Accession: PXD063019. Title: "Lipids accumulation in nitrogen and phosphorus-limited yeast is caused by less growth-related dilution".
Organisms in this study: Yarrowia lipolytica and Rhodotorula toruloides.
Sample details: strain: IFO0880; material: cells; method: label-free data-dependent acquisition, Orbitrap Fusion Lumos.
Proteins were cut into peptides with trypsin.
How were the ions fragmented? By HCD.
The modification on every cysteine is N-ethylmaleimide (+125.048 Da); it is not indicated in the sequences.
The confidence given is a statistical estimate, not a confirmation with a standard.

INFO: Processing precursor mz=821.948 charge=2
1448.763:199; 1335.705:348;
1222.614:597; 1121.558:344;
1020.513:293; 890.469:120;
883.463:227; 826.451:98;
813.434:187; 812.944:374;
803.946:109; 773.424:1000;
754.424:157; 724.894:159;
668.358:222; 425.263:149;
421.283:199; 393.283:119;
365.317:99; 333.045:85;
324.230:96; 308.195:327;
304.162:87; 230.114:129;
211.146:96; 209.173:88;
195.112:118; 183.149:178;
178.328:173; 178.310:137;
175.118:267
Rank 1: PPILTTHELSEIHR, 99%
Mods: none
Share of listed intensity explained: 83%
Backbone bonds with an ion: 10 of 13
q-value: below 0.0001
Termini: one end was not made by the enzyme
Stretches of unproven order: L9-E11, I12-H13
Explained peaks:
175.12 → y1
425.26 → y3
754.42 → y6
883.46 → y7
1020.51 → y8
1121.56 → y9
1222.61 → y10
1335.71 → y11
668.36 → y11(2+)
1448.76 → y12
724.89 → y12(2+)
773.42 → y13(2+)
195.11 → b2
308.20 → b3
421.28 → b4
393.28 → a4
812.94 → precursor-18(2+)
813.43 → precursor-17(2+)
183.15 → int. PI-28
211.15 → int. PI
324.23 → int. PIL